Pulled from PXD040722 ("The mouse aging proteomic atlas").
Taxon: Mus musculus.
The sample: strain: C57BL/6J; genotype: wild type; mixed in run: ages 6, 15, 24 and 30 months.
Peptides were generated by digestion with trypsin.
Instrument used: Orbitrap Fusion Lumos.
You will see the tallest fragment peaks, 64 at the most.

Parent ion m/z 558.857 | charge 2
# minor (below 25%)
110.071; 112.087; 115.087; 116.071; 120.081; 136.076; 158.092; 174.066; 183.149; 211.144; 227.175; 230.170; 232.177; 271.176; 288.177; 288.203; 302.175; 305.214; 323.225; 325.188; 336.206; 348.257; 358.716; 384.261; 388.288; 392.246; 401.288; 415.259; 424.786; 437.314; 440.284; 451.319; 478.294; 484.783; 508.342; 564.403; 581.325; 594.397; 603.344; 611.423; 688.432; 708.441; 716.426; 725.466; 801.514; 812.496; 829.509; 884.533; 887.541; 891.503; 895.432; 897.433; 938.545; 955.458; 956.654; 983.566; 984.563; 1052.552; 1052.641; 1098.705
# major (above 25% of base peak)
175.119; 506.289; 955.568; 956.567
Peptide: [TMTpro]-SNPILLR
Confidence in the match: confident, 99%
Modifications: a TMTpro tag on the N-terminus; Chemical formula: C44[13C]7H90N12[15N]2O13; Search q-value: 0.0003; Taxon: Mus musculus; Observed mass: 1115.699 Da; Order taken from the database: none
Interpreted peaks: 112.087: imm(R-17) | 158.092: y1-17 | 175.119: y1 | 271.176: y2-17 | 288.203: y2 | 305.214: tag ion | 325.188: internal NPI | 384.261: y3-17 | 392.246: b1 | 401.288: y3 | 437.314: internal PILL | 478.294: a2 | 506.289: b2 | 594.397: y5-17 | 603.344: b3 | 611.423: y5 | 688.432: a4 | 708.441: y6-17 | 716.426: b4 | 725.466: y6 | 801.514: a5 | 829.509: b5